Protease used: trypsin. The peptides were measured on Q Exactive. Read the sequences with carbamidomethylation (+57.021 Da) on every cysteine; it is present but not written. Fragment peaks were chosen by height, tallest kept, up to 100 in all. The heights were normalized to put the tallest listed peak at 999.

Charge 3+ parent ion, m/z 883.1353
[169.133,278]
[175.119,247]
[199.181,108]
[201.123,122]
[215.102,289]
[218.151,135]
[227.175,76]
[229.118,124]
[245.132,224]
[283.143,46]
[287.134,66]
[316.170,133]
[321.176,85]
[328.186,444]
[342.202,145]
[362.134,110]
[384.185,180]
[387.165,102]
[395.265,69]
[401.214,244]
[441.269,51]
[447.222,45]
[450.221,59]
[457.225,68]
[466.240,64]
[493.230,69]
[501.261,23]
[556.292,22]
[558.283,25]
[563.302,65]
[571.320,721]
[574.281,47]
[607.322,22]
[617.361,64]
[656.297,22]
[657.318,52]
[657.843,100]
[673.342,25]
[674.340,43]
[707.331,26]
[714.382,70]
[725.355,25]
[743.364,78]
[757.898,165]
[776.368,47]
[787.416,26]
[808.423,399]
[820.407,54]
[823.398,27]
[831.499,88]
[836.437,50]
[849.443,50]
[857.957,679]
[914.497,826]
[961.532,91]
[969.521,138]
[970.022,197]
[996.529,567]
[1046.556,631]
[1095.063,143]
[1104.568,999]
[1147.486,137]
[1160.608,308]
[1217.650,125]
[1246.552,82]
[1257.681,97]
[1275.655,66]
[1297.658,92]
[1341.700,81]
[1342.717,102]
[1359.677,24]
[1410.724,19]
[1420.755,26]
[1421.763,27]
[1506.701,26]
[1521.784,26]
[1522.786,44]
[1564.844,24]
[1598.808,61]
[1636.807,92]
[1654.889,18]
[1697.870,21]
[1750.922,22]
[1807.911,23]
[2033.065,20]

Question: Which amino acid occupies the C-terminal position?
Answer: R (arginine).

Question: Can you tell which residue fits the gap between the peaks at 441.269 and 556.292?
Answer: The difference is 115.023, which corresponds to aspartate (D), residue mass 115.027.

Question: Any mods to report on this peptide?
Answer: No, none.

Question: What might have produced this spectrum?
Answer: VDLLDTYIVTSITVTNRGDAVPER
Certainty: very strong

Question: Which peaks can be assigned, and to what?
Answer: 175.119 (y1) | 199.181 (internal LL-CO) | 201.123 (internal VT) | 215.102 (b2) | 227.175 (internal LL) | 229.118 (internal DL) | 287.134 (y2-NH3) | 328.186 (b3) | 342.202 (internal DLL) | 384.185 (y3-NH3) | 401.214 (y3) | 441.269 (b4) | 457.225 (internal DLLD) | 493.230 (internal LDTY) | 556.292 (b5) | 571.320 (y5) | 607.322 (y11 2+) | 657.843 (y12 2+) | 714.382 (y13 2+) | 725.355 (y7-H2O) | 743.364 (y7) | 757.898 (y14 2+) | 808.423 (y15 2+) | 820.407 (b7) | 849.443 (y16-NH3 2+) | 857.957 (y16 2+) | 914.497 (y17 2+) | 1046.556 (y19 2+) | 1095.063 (y20-H2O 2+) | 1160.608 (y21 2+) | 1297.658 (y12-NH3) | 1410.724 (y13-NH3) | 1598.808 (y15-NH3) | 1697.870 (y16-NH3)

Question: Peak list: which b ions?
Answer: b2, b3, b4, b5 and b7.

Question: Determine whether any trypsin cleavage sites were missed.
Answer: 1 (after R17).

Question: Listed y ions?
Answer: y1, y3, y5, y7, y11, y12, y13, y14, y15, y16, y17, y19 and y21.

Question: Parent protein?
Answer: Uncharacterized protein isoform X1 (LOC106581124, A0ABM3DIW4), residues 84 to 107; the same sequence is also encoded elsewhere (other genes: 1).